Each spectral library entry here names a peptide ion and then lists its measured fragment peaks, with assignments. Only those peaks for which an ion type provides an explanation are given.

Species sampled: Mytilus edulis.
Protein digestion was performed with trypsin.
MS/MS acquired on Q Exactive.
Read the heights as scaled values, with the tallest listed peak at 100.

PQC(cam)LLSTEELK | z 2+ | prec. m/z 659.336
102.055		36.0 = E immonium,
129.102		100.0 = y1-H2O,
130.086		45.0 = y1-NH3,
133.043		9.3 = C(cam) immonium,
147.112		64.0 = y1,
198.123		22.3 = a2,
226.118		43.7 = b2,
260.195		14.6 = y2,
386.148		24.8 = b3,
619.327		9.9 = y5,
706.352		28.1 = y6,
819.441		26.2 = y7,
932.520		18.1 = y8,
1092.557		28.6 = y9
Chance of being right: 0.99

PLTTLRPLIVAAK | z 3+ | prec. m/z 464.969
129.102		100.0 = y1-H2O,
130.086		49.7 = y1-NH3,
147.113		55.3 = y1,
183.149		88.2 = a2,
200.139		7.7 = y2-H2O,
201.124		8.1 = y2-NH3,
211.143		29.6 = b2,
218.150		30.1 = y2,
289.186		18.3 = y3,
388.255		9.5 = y4,
446.784		8.6 = b8^2+,
472.289		8.0 = int. TTLR,
503.330		7.1 = b9^2+,
591.882		30.9 = y11^2+,
648.424		16.8 = y12^2+,
682.422		14.7 = b6,
711.471		6.8 = y7,
864.564		6.4 = a8,
892.564		6.6 = b8,
1005.645		11.0 = b9
Chance of being right: 0.99